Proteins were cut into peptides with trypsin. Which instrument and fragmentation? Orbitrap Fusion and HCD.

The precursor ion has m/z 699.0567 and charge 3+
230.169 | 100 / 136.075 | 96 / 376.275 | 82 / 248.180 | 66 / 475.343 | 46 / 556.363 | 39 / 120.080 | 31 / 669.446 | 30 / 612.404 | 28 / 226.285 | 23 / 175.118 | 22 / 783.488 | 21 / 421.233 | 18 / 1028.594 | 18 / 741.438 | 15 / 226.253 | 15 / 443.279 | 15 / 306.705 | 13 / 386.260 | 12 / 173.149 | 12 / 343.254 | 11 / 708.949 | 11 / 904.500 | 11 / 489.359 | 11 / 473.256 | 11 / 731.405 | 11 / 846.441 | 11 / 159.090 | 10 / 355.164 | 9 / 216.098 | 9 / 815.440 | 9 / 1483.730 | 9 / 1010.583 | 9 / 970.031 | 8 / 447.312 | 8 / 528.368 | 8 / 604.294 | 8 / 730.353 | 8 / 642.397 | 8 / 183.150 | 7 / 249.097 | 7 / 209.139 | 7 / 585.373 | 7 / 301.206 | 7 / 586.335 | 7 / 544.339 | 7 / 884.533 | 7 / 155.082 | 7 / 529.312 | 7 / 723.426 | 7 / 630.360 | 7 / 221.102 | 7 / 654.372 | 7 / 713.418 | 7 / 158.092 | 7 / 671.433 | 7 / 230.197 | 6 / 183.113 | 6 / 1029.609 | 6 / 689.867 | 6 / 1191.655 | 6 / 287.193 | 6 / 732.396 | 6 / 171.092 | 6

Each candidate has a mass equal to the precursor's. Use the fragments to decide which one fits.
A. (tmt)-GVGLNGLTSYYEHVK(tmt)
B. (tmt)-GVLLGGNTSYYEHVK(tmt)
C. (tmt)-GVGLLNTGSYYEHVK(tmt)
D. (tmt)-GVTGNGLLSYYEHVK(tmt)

C, i.e. (tmt)-GVGLLNTGSYYEHVK(tmt). Totals of matched b and y ions: 12 for A, 12 for B, 15 for C and 11 for D.

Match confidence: 0.99
Fragment ions: imm Y = 136.08, internal-NT = 216.10, whole tag = 230.17, b1 = 287.19, y3++ = 306.71, y1 = 376.28, b2 = 386.26, b3 = 443.28, y2 = 475.34, a4 = 528.37, b4 = 556.36, y3 = 612.40, b5 = 669.45, y4-H2O = 723.43, y4 = 741.44, b6 = 783.49, y13-H2O++ = 846.44, b7 = 884.53, y5 = 904.50, b9-H2O = 1010.58, b9 = 1028.59, b10 = 1191.66